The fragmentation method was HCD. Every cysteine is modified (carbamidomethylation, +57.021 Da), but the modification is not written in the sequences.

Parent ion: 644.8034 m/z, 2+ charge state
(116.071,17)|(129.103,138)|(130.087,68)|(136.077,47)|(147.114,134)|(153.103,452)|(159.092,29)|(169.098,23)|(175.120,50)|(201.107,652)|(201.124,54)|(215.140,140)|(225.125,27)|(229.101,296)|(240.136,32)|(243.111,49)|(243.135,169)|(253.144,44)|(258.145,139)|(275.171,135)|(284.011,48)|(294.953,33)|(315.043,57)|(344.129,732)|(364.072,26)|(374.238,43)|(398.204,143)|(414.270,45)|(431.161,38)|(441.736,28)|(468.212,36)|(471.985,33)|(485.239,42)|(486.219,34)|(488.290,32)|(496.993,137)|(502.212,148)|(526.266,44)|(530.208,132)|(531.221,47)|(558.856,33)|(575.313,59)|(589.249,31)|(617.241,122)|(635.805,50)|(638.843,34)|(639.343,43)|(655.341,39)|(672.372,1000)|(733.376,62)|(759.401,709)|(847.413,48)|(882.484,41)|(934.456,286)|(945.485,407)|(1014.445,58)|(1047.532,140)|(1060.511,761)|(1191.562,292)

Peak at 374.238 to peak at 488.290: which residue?
The match is asparagine (N): gap 114.052, residue mass 114.043.

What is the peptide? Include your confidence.
* PMDWSPSNVQK (confident, 99%)

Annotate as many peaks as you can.
y1 = 147.114; y2 = 275.171; y3 = 374.238; y4 = 488.290; y5 = 575.313; y6 = 672.372; y7 = 759.401; y8 = 945.485; y9 = 1060.511; y10 = 1191.562; b2 = 229.101; b3 = 344.129; b4 = 530.208; b5 = 617.241; b9 = 1014.445; y1-H2O = 129.103; y1-NH3 = 130.087; y2-NH3 = 258.145; y6-NH3 = 655.341; a2 = 201.107; a4 = 502.212; a5 = 589.249; parent-H2O++ = 635.805; internal PSNV = 398.204; internal PSNVQ = 526.266; imm(W) = 159.092

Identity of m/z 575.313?
The peak at m/z 575.313 is y5: the last 5 residues (SNVQK), charge 1+.

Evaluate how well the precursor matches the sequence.
Calc. m/z 644.8032, error +0.4 ppm.

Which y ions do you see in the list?
y1, y2, y3, y4, y5, y6, y7, y8, y9 and y10.

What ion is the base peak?
The ion y6 gives the peak at m/z 672.372; it corresponds to the last 6 residues (PSNVQK), charge 1+.